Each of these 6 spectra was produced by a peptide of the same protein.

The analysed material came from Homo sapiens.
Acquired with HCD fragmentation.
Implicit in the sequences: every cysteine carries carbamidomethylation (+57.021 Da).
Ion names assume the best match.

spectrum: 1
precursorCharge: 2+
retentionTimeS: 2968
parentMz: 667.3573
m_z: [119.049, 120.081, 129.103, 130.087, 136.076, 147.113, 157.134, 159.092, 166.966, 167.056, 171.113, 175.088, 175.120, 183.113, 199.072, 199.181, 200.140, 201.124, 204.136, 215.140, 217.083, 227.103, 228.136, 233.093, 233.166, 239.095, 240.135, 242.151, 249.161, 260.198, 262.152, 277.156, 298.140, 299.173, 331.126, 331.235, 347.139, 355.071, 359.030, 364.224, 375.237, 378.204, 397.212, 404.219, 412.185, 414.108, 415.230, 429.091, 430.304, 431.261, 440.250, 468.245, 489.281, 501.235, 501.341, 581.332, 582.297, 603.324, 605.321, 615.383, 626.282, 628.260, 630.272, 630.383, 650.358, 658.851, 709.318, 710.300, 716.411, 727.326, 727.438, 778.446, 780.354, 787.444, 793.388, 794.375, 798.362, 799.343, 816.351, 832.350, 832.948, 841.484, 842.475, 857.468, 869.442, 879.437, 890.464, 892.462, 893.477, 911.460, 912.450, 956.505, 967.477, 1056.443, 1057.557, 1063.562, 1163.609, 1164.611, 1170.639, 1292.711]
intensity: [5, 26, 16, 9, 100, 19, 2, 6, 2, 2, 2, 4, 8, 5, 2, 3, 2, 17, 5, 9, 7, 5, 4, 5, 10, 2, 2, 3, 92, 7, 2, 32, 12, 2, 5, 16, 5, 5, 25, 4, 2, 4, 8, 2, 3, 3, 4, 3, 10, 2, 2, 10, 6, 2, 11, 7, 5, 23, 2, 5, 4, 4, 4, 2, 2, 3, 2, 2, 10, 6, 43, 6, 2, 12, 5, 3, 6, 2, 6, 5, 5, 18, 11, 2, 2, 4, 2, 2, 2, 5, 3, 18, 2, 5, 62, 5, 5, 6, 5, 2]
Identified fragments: 147.11 (y1+ +K); 260.20 (y2+ +I); 331.24 (y3+ +A); 430.30 (y4+ +V); 501.34 (y5+ +A); 630.38 (y6+ +E); 727.44 (y7+ +P); 364.22 (y7++); 841.48 (y8+ +N); 956.51 (y9+ +D); 1057.56 (y10+ +T); 1170.64 (y11+ +L); 277.16 (b2+ +YL); 378.20 (b3+ +T); 129.10 (y1-H2O+); 130.09 (y1-NH3+); 816.35 (b7-NH3+); 249.16 (a2+); 171.11 (internal AV); 199.07 (internal TD-H2O); 215.14 (internal LT); 217.08 (internal TD); 227.10 (internal PE); 242.15 (internal AVA); 298.14 (internal PEA); 331.13 (internal TDN); 397.21 (internal PEAV); 412.19 (internal NPEA); 468.25 (internal PEAVA); 581.33 (internal PEAVAI); 136.08 (immonium Y)
Best candidate: YLTDNPEAVAIK, probability 99%

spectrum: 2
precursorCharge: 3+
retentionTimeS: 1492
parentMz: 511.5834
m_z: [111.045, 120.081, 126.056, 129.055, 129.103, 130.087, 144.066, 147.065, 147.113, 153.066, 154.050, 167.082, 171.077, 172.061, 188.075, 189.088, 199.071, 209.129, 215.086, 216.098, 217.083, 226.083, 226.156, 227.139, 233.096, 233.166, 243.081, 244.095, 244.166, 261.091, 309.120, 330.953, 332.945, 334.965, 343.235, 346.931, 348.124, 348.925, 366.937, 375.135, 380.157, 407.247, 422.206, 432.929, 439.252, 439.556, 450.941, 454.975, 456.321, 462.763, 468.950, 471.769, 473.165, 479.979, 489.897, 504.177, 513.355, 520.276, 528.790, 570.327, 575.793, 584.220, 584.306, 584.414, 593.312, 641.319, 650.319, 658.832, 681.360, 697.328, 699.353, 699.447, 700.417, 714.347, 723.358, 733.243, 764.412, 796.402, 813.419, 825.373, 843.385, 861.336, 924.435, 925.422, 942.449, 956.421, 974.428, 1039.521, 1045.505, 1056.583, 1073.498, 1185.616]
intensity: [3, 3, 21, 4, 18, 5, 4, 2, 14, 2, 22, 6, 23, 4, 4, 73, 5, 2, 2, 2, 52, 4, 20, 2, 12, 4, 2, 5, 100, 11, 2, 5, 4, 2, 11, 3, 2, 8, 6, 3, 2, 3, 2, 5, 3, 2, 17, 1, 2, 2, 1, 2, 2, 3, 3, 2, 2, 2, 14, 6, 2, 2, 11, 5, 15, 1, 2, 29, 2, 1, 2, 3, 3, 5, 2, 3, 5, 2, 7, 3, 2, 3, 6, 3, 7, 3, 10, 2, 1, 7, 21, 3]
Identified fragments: 147.11 (y1+ +K); 244.17 (y2+ +P); 343.24 (y3+ +V); 456.32 (y4+ +I); 584.41 (y5+ +K); 699.45 (y6+ +D); 407.25 (y7++ +N); 471.77 (y8++ +E); 528.79 (y9++ +N); 1185.62 (y10+ +E); 593.31 (y10++); 658.83 (y11++ +M); 439.56 (y11+++); 723.36 (y12++ +E); 217.08 (b2+ +SE); 348.12 (b3+ +M); 129.10 (y1-H2O+); 130.09 (y1-NH3+); 226.16 (y2-H2O+); 227.14 (y2-NH3+); 462.76 (y8-H2O++); 520.28 (y9-NH3++); 584.31 (y10-H2O++); 650.32 (y11-NH3++); 714.35 (y12-H2O++); 199.07 (b2-H2O+); 189.09 (a2+); 216.10 (internal EN-CO); 226.08 (internal EN-H2O); 233.10 (internal EM-CO); 243.08 (internal EM-H2O); 244.10 (internal EN); 261.09 (internal EM); 375.14 (internal MEN); 473.17 (internal NEND); 504.18 (internal EMEN)
Best candidate: SEMENENDKIVPK, probability 99%

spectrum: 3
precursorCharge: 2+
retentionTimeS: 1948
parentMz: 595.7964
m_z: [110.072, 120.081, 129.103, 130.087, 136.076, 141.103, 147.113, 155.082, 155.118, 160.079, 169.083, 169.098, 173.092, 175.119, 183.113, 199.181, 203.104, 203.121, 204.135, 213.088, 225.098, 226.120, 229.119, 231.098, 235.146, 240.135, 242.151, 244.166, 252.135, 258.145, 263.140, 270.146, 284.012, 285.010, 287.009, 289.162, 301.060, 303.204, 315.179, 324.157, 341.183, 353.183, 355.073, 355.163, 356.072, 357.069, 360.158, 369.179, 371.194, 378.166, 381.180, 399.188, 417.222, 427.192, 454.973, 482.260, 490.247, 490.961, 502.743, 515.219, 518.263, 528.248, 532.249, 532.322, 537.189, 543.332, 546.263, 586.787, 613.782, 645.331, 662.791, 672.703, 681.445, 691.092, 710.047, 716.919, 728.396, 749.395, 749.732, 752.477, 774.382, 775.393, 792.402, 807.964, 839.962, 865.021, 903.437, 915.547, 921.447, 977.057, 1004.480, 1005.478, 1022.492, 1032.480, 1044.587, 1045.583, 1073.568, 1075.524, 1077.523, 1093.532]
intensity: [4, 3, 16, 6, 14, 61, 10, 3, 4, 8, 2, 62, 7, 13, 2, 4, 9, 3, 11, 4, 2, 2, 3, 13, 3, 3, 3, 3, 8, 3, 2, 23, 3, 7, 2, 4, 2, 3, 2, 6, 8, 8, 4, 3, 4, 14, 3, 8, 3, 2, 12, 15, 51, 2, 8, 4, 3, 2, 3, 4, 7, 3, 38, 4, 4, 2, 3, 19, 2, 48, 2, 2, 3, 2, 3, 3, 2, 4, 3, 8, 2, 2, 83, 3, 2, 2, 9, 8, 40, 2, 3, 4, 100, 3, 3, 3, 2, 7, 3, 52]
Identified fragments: 175.12 (y1+ +R); 289.16 (y2+ +N); 417.22 (y3+ +Q); 532.25 (y4+ +D); 645.33 (y5+ +L); 792.40 (y6+ +F); 921.45 (y7+ +E); 1022.49 (y8+ +T); 1093.53 (y9+ +A); 169.10 (b2+ +PA); 270.15 (b3+ +T); 399.19 (b4+ +E); 546.26 (b5+ +F); 515.22 (y4-NH3+); 903.44 (y7-H2O+); 1004.48 (y8-H2O+); 502.74 (y8-H2O++); 1075.52 (y9-H2O+); 252.14 (b3-H2O+); 381.18 (b4-H2O+); 528.25 (b5-H2O+); 141.10 (a2+); 242.15 (a3+); 371.19 (a4+); 518.26 (a5+); 586.79 (parent-H2O++); 155.08 (internal AT-H2O); 173.09 (internal AT); 203.10 (internal TE-CO); 213.09 (internal TE-H2O); 229.12 (internal LD); 231.10 (internal TE); 360.16 (internal TEF-H2O); 378.17 (internal TEF); 120.08 (immonium F); 1005.48 (y8-H2O+ iso1)
Best candidate: PATEFLDQNR, probability 99%

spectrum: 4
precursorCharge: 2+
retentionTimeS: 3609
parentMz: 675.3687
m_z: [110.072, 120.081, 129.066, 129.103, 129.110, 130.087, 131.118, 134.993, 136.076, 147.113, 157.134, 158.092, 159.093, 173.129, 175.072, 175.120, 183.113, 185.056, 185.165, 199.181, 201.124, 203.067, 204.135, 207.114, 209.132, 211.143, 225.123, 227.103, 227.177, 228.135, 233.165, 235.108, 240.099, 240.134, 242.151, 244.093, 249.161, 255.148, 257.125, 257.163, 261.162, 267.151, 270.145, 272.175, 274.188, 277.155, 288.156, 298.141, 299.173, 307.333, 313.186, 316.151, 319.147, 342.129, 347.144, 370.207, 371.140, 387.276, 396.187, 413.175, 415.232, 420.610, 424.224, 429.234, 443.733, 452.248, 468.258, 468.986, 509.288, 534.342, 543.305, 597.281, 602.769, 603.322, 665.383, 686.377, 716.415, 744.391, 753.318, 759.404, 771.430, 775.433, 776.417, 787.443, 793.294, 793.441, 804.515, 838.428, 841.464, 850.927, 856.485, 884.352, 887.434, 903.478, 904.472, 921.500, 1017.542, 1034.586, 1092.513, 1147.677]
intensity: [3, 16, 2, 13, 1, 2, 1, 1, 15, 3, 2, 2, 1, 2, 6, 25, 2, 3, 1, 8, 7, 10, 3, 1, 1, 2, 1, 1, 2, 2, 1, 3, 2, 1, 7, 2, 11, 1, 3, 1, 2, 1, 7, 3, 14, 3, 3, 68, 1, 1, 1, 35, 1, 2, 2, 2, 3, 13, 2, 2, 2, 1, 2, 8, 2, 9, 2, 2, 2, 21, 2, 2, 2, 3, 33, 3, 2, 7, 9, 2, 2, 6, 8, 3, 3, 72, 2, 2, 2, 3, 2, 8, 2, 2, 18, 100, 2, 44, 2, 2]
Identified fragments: 175.12 (y1+ +R); 274.19 (y2+ +V); 387.28 (y3+ +I); 534.34 (y4+ +F); 665.38 (y5+ +M); 793.44 (y6+ +Q); 921.50 (y7+ +Q); 1034.59 (y8+ +L); 1147.68 (y9+ +L); 203.07 (b2+ +DS); 316.15 (b3+ +L); 429.23 (b4+ +L); 158.09 (y1-NH3+); 257.16 (y2-NH3+); 776.42 (y6-NH3+); 904.47 (y7-NH3+); 509.29 (y8-NH3++); 185.06 (b2-H2O+); 298.14 (b3-H2O+); 175.07 (a2+); 288.16 (a3+); 173.13 (internal SL-CO); 183.11 (internal SL-H2O); 199.18 (internal LL-CO); 201.12 (internal SL); 227.18 (internal LL); 233.17 (internal FI-CO); 242.15 (internal LQ); 257.13 (internal QQ); 261.16 (internal FI); 370.21 (internal LQQ); 120.08 (immonium F)
Best candidate: DSLLQQMFIVR, probability 99%

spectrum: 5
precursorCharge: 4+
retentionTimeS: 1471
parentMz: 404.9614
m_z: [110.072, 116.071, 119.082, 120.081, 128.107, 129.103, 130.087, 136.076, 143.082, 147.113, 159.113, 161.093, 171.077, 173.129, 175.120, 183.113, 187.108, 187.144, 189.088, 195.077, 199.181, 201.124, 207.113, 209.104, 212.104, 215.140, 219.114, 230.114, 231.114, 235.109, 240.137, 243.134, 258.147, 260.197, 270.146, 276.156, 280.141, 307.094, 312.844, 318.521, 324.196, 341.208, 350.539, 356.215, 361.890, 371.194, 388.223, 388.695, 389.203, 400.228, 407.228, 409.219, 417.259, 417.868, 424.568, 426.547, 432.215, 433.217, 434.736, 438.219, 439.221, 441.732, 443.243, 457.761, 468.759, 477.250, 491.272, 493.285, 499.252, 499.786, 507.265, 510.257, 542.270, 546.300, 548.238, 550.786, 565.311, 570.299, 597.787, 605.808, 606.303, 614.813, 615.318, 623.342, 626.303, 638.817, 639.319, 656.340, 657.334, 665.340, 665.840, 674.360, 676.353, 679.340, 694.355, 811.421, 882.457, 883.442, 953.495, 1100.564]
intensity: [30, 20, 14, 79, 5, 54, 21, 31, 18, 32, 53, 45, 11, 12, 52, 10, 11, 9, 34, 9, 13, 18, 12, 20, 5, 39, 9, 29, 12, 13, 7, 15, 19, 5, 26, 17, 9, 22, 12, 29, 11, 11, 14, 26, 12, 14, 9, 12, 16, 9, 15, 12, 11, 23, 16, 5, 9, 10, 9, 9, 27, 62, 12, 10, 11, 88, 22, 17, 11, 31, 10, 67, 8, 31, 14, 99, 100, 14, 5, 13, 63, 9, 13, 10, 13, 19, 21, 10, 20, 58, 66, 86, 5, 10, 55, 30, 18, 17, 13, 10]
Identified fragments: 175.12 (y1+ +R); 417.26 (y3+ +NK); 546.30 (y4+ +E); 674.36 (y5+ +Q); 811.42 (y6+ +H); 882.46 (y7+ +A); 441.73 (y7++); 953.50 (y8+ +A); 477.25 (y8++); 1100.56 (y9+ +F); 550.79 (y9++); 614.81 (y10++ +Q); 665.34 (y11++ +T); 189.09 (b2+ +TS); 389.20 (b4+ +VT); 400.23 (y3-NH3+); 657.33 (y5-NH3+); 433.22 (y7-NH3++); 542.27 (y9-NH3++); 605.81 (y10-H2O++); 606.30 (y10-NH3++); 171.08 (b2-H2O+); 270.15 (b3-H2O+); 371.19 (b4-H2O+); 499.25 (b5-H2O+); 161.09 (a2+); 143.08 (internal AA); 159.11 (internal SV-CO); 173.13 (internal VT-CO); 183.11 (internal VT-H2O); 187.11 (internal SV); 201.12 (internal VT); 209.10 (internal AH); 212.10 (internal TQ-H2O); 219.11 (internal FA); 230.11 (internal TQ); 280.14 (internal AAH); 110.07 (immonium H); 120.08 (immonium F); 665.84 (y11++ iso1)
Best candidate: TSVTQFAAHQENKR, probability 99%

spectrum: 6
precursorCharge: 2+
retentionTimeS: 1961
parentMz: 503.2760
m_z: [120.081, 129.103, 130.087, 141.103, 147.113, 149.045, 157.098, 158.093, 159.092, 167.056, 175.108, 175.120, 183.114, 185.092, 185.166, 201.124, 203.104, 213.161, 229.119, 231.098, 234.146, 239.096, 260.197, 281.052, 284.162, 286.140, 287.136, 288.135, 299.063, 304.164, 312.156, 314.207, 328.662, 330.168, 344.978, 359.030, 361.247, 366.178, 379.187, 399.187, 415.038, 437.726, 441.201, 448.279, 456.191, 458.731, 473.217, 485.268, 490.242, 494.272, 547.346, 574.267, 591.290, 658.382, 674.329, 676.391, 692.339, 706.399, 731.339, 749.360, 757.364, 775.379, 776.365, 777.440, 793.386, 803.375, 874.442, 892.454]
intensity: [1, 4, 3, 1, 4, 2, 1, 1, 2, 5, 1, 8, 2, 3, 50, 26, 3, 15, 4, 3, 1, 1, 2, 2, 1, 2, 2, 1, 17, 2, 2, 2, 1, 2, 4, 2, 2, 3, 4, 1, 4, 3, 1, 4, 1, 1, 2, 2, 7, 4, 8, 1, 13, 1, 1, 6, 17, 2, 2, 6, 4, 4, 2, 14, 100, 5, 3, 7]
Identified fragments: 175.12 (y1+ +R); 304.16 (y2+ +E); 490.24 (y3+ +W); 591.29 (y4+ +T); 692.34 (y5+ +T); 793.39 (y6+ +T); 892.45 (y7+ +V); 213.16 (b2+ +LV); 314.21 (b3+ +T); 158.09 (y1-NH3+); 287.14 (y2-NH3+); 473.22 (y3-NH3+); 574.27 (y4-NH3+); 674.33 (y5-H2O+); 775.38 (y6-H2O+); 776.37 (y6-NH3+); 874.44 (y7-H2O+); 437.73 (y7-H2O++); 185.17 (a2+); 494.27 (parent-H2O++); 175.11 (internal TT-CO); 183.11 (internal VT-H2O); 185.09 (internal TT-H2O); 201.12 (internal VT); 203.10 (internal TT); 288.14 (internal TW); 159.09 (immonium W)
Best candidate: LVTTTWER, probability 99%
Likely also present: DLTEVSTLK/2 at m/z 503.28, with 147.11 (y1+); 229.12 (b2+); 260.20 (y2+); 330.17 (b3+); 361.25 (y3+); 448.28 (y4+); 547.35 (y5+); 676.39 (y6+); 777.44 (y7+)

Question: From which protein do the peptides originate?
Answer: DCC-interacting protein 13-beta (APPL2, Q8NEU8).

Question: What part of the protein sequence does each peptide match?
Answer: LVTTTWER (292-299), YLTDNPEAVAIK (378-389), SEMENENDKIVPK (420-432), PATEFLDQNR (457-466), DSLLQQMFIVR (487-497), TSVTQFAAHQENKR (561-574).

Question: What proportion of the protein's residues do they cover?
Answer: 10% of the protein: 68 of 664 residues.